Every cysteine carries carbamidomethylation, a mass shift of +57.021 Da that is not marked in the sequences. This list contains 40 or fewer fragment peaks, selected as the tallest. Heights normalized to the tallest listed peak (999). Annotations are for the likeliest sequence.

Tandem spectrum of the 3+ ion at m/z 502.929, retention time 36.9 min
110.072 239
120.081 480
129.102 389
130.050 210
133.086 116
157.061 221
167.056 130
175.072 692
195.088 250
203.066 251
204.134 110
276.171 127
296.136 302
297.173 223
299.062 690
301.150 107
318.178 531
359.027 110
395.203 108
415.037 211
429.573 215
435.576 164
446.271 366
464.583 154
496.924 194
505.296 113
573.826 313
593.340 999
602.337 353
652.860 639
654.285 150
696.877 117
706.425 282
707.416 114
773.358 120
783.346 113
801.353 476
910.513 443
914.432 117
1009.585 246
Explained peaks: 110.072 [imm H] | 120.081 [imm F] | 129.102 [y1-18] | 175.072 [a2] | 195.088 [internal-GH] | 203.066 [b2] | 204.134 [y2] | 276.171 [internal-FK] | 296.136 [internal-TGH] | 297.173 [y5^2+] | 301.150 [y3-17] | 318.178 [y3] | 395.203 [internal-TGHV] | 435.576 [y12^3+] | 446.271 [y4] | 464.583 [y13^3+] | 496.924 [prec-18^3+] | 505.296 [y9^2+] | 573.826 [y10^2+] | 593.340 [y5] | 602.337 [y11^2+] | 652.860 [y12^2+] | 654.285 [b7] | 706.425 [y6] | 773.358 [a8] | 783.346 [b8-18] | 801.353 [b8] | 910.513 [y8] | 914.432 [b9] | 1009.585 [y9]
Leading candidate: DSTGHVGFIFKNGK (confidence 0.99)
PTMs: none
Chemical formula: C68H103N19O20
Matched intensity: 81%
Cleavages seen: 12 of 13

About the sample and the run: The sample was obtained from Homo sapiens. The peptides result from digestion with trypsin. The technique used to fragment the peptides was HCD.